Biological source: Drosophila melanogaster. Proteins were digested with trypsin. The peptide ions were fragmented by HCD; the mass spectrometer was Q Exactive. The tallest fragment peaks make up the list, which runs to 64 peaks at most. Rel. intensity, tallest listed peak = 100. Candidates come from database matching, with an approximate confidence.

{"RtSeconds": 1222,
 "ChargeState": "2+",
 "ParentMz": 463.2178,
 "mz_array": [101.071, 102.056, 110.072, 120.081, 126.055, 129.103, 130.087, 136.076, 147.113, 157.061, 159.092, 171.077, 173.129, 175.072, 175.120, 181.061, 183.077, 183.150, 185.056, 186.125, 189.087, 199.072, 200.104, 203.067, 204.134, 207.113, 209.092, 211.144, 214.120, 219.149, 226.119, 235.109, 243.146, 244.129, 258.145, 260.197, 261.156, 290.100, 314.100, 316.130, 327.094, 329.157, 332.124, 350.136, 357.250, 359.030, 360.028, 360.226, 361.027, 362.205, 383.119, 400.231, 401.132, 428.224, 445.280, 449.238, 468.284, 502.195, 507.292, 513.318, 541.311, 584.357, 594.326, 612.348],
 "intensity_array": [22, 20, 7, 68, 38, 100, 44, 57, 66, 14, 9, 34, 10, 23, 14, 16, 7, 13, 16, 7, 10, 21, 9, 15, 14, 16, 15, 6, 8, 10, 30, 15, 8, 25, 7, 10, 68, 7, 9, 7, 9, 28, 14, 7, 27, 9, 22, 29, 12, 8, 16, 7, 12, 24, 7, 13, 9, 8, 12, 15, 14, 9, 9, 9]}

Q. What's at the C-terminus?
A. K (lysine).

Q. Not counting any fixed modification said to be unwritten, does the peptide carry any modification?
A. None.

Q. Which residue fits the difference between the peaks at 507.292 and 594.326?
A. A residue mass of 87.032, that of serine (S), matches the observed gap of 87.034.

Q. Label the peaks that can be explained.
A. y1+ (147.113), y2+ (261.156), y3+ (360.226), y4+ (507.292), y5+ (594.326), y1-H2O+ (129.103), y1-NH3+ (130.087), y2-H2O+ (243.146), y2-NH3+ (244.129), b2-H2O+ (199.072), b3-H2O+ (314.100), b4-H2O+ (401.132), a1+ (102.056), a2+ (189.087), int. SDS (290.100), int. DSF-H2O (332.124), int. DSF (350.136), Imm-F (120.081)

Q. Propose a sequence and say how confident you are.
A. ESDSFVNK
Conf.: confident, 99%
Another precursor seems to contribute: GRDVIAQAQSGTGK [z=3] - y2+ (204.134), b3+ (329.157), y4+ (362.205), b4+ (428.224), y5+ (449.238), b5+ (541.311), b6+ (612.348)